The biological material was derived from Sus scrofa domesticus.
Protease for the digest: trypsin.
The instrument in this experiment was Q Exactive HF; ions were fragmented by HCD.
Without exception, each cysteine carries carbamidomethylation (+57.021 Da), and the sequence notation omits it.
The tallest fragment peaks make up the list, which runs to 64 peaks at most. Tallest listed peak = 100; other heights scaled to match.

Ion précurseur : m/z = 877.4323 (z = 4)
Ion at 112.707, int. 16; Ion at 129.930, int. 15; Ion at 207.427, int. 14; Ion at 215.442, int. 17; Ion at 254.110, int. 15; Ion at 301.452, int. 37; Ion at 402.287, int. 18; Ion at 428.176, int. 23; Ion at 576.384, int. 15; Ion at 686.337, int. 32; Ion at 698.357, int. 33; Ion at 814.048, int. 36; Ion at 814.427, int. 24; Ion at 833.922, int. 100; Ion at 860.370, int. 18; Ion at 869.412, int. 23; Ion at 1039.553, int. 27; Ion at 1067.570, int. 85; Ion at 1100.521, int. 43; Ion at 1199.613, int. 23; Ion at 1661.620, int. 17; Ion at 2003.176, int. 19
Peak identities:
int(PGTGD) 428.176
y6 686.337
y14^2 698.357
y26^3 814.048
y7 814.427
y17^2 833.922
a10 1039.553
b10 1067.570
y11 1100.521
y12 1199.613
Match: IPVRPQMSASPGTGDSSTAPSSPVVGGGDKPGVEER 0.60
Observed mass: 3505.700 Da